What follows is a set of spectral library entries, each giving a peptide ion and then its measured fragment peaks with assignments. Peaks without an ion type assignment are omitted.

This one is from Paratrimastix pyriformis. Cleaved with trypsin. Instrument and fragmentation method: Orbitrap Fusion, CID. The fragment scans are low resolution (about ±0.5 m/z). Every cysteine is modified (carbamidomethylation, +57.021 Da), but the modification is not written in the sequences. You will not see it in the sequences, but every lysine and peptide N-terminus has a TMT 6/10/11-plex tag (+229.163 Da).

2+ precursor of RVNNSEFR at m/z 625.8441
305.26	3	y2-NH3
322.19	41	y2
386.40	4	b1
538.46	8	y4
539.64	1	y4 isotope
599.30	2	b3
617.21	100	precursor-H2O 2+
800.40	2	b5
865.42	8	y7
912.40	5	b6-NH3
913.30	1	b6-NH3 isotope
929.55	53	b6
1076.62	9	b7
Posterior probability: 99%